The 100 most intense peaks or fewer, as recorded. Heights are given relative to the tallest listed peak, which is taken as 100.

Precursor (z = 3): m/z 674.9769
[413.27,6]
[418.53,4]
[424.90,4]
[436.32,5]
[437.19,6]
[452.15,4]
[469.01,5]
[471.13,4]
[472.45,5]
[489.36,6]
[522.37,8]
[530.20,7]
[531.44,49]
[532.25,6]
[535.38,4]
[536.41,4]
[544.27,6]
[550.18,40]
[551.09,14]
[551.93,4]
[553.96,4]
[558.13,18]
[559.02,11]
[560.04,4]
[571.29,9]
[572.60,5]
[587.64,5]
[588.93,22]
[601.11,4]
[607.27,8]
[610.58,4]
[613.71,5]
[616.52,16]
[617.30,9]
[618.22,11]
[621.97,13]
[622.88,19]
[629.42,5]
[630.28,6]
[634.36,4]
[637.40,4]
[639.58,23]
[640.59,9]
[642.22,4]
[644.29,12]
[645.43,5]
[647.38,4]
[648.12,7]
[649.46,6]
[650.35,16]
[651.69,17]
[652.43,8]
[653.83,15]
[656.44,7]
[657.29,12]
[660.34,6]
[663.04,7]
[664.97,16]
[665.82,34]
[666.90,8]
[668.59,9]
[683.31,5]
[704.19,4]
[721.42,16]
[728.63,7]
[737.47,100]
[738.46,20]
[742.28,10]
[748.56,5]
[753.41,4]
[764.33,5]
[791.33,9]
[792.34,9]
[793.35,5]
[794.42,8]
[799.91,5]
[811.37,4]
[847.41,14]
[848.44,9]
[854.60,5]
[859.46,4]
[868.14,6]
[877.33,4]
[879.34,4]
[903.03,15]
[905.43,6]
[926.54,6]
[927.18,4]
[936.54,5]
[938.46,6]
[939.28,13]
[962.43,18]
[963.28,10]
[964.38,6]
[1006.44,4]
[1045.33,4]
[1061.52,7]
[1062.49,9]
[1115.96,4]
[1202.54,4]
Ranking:
1. MAEAFPAEDPGDAADVFAAK (confidence 99%)
Molecular formula: C89H131N21O31S
Theoretical neutral mass: 2021.9041 Da
Precursor mass error: +2.4 ppm
Intensity explained: 38%
Bonds covered: 9 of 19
Organism: Eubacterium limosum
Stretches of unproven order: M1-F5, A7-E8, P10-D12, F17-K20
Ion assignments:
y4 436.32
y5 535.38
y6 650.35
y7 721.42
y11 1061.52
y11++ 531.44
y12++ 588.93
y15++ 737.47
b5 550.18
b6 647.38
b8 847.41
b9 962.43
b12++ 616.52
b13++ 651.69
y13-H2O++ 644.29
b5 isotope 551.09
b8 isotope 848.44
b9 isotope 963.28

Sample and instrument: The biological source of the sample is Eubacterium limosum. The digestion used trypsin. MS used: Orbitrap Fusion. The fragment scans are low resolution (about ±0.5 m/z).